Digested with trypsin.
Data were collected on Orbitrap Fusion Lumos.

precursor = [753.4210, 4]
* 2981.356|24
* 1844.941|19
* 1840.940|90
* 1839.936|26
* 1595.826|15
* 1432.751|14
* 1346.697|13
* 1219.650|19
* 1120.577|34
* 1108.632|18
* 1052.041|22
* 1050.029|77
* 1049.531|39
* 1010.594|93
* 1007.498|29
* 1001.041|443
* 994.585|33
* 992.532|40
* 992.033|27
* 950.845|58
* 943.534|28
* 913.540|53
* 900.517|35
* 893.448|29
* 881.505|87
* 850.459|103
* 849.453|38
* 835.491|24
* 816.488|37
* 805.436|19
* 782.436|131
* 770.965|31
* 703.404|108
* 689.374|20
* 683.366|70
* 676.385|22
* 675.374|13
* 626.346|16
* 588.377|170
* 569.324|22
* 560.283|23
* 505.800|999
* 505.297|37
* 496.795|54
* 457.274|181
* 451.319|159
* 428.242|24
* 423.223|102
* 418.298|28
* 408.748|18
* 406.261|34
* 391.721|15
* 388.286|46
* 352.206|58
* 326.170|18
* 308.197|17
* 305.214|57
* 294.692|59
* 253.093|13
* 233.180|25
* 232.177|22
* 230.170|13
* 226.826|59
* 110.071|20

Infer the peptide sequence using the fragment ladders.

Converting the precursor at m/z 753.4210 (4+) to neutral mass gives 3009.655 Da.

Stepping through the y ions from the C-terminus, beginning from water plus a proton (19.018):
y1 451.319: +432.301 = K(+304.21)
y2 588.377: +137.058 = H
y3 703.404: +115.027 = D
y4 816.488: +113.084 = L/I
y5 913.540: +97.052 = P
y6 1010.594: +97.054 = P
What remains between the final y ion and the whole peptide (MH+)? 2000.07 = a gap that this step does not resolve

b series read N-terminus first; origin at a proton (1.007):
b1 406.261: +405.254 = T with the terminal +304.21
b2 569.324: +163.063 = Y
b3 626.346: +57.022 = G
b4 683.366: +57.020 = G
b5 782.436: +99.070 = V
b6 881.505: +99.069 = V
b7 994.585: +113.080 = L/I
b8 1108.632: +114.047 = N

b 1108.632 plus y 1010.594 differs from the neutral mass plus two protons by 892.44 = a gap that this step does not resolve

Together the steps give (tmtpro)-TYGGVVLN[892.44 Da]PPLDHK(tmtpro), with each open stretch written as its mass. Leu and Ile weigh the same, so both are written L.

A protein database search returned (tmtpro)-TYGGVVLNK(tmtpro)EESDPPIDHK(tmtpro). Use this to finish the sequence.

K(tmtpro)EESD accounts for the 892.44 gap (calc. 892.446).
Peptide mass: 3009.659 Da (calculated).

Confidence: confident
Identified fragments:
imm H	110.071
internal DH	253.093
y2++	294.692
tag ion	305.214
internal PPI	308.197
internal PID	326.170
y3++	352.206
b1+	406.261
y4++	408.748
internal DPPI	423.223
y1+	451.319
y5++	457.274
y6-H2O++	496.795
y6++	505.800
internal PPIDH	560.283
b2+	569.324
y2+	588.377
b3+	626.346
b4+	683.366
y3+	703.404
b9++	770.965
b5+	782.436
internal NK(tmtpro)EE	805.436
y4+	816.488
b10++	835.491
b6+	881.505
y5+	913.540
b12++	943.534
b13-H2O++	992.033
b13-NH3++	992.532
b7+	994.585
b13++	1001.041
y6+	1010.594
b8+	1108.632